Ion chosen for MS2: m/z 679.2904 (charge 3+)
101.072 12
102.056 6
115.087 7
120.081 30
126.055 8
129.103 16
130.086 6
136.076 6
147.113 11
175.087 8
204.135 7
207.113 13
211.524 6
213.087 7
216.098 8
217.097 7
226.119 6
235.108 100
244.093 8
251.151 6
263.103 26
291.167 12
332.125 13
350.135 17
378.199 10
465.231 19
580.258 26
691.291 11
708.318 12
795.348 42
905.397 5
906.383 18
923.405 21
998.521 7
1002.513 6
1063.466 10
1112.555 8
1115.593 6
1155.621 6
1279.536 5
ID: DFSFDQSER(+0.98)QSQDSSSGK
Assignment confidence: good, 95%
Formula: C82H122N24O37
Theoretical neutral mass: 2034.8403 Da
Explained intensity: 81%
Bonds covered: 11 of 17
Protein's organism: Homo sapiens
Measured neutral mass: 2034.849 Da
Order taken from the database: D1-F2, F4-R9
Annotated peaks: y1 = 147.113 | y2 = 204.135 | y3 = 291.167 | y4 = 378.199 | y5 = 465.231 | y6 = 580.258 | y7 = 708.318 | y8 = 795.348 | y9 = 923.405 | b2 = 263.103 | b3 = 350.135 | y1-H2O = 129.103 | y1-NH3 = 130.086 | y7-NH3 = 691.291 | y9-H2O = 905.397 | y9-NH3 = 906.383 | y10-NH3 = 1063.466 | y12-NH3 = 1279.536 | b3-H2O = 332.125 | a2 = 235.108 | internal QS = 216.098 | internal DQ = 244.093 | imm. Q = 101.072 | imm. E = 102.056 | imm. F = 120.081

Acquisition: The specimen is from Homo sapiens. Sample conditions: material: stimulated saliva; extract: LysC and trypsin digest; method: nano-LC C18 reversed phase, Q Exactive HF, top12 DDA HCD. The digest was prepared with trypsin. The peptide ions were fragmented by HCD.